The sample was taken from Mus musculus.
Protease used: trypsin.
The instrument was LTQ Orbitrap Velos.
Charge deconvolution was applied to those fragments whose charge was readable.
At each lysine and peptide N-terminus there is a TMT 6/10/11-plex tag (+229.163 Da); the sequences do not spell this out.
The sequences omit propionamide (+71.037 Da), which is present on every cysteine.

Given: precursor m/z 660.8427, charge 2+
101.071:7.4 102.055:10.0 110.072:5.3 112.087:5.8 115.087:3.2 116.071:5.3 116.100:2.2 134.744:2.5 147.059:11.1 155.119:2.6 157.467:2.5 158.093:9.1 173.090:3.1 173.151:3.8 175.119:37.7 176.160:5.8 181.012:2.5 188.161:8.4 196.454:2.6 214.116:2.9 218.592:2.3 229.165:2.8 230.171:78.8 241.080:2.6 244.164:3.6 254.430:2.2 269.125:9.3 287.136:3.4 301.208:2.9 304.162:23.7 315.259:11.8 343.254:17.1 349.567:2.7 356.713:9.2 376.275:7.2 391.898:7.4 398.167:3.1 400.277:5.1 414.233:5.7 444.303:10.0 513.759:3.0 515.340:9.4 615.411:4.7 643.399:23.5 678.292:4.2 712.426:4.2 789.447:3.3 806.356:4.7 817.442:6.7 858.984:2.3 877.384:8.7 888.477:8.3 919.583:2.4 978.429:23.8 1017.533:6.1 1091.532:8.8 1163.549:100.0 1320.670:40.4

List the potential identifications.
1) LTAQCAEER [0.99]

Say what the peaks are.
101.071 is imm. Q | 102.055 is imm. E | 112.087 is imm. R-NH3 | 158.093 is y1-NH3 | 175.119 is y1 | 230.171 is intact tag | 287.136 is y2-NH3 | 304.162 is y2 | 315.259 is a1 | 343.254 is b1 | 444.303 is b2 | 515.340 is b3 | 643.399 is b4 | 678.292 is y5 | 789.447 is a5 | 806.356 is y6 | 817.442 is b5 | 877.384 is y7 | 888.477 is b6 | 978.429 is y8 | 1017.533 is b7

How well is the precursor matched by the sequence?
The deviation from the calculated m/z of 660.8426 is +0.2 ppm.